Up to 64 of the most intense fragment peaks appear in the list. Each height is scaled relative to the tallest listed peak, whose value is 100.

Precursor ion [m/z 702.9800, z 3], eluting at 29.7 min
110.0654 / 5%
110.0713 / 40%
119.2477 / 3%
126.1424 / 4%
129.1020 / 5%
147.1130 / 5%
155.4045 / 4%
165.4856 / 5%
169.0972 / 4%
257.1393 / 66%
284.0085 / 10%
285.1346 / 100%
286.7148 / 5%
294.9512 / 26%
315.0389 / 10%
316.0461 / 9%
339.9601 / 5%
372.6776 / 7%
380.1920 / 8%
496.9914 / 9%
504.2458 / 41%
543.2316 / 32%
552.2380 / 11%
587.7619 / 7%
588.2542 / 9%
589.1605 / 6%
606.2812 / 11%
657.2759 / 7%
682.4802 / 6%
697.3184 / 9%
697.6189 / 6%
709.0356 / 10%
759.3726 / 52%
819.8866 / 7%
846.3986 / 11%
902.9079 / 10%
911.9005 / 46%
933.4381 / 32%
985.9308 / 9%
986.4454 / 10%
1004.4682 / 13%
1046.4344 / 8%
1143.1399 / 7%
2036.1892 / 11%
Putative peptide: HFPSHHSDSAASSPASPMEK
Assignment confidence: 0.90
Lower-ranked matches: -
Modifications: none
Chemical formula: C89H131N27O31S
Share of listed intensity explained: 73%
Bond coverage: 8 of 19
Source protein: Circadian-associated transcriptional repressor (CIART, Q8N365)
Position in protein: 212-231
Taxon: Homo sapiens
Observed mass: 2105.918 Da
Stretches of unproven order: H1-F2, P3-H5, H6-A10, P14-S16, P17-E19
Annotated peaks: 110.0713 -> Imm-H, 129.1020 -> y1-18, 147.1130 -> y1, 169.0972 -> internal PA, 257.1393 -> a2, 285.1346 -> b2, 380.1920 -> y7^2, 504.2458 -> y4, 543.2316 -> b10-18^2, 552.2380 -> b10^2, 587.7619 -> b11^2, 606.2812 -> b5, 697.3184 -> precursor-17^3, 759.3726 -> y7, 846.3986 -> y8, 902.9079 -> y18-18^2, 911.9005 -> y18^2, 933.4381 -> y9, 986.4454 -> y10-18, 1004.4682 -> y10

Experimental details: The sample derives from Homo sapiens. The protease here was trypsin. Which fragmentation method? HCD.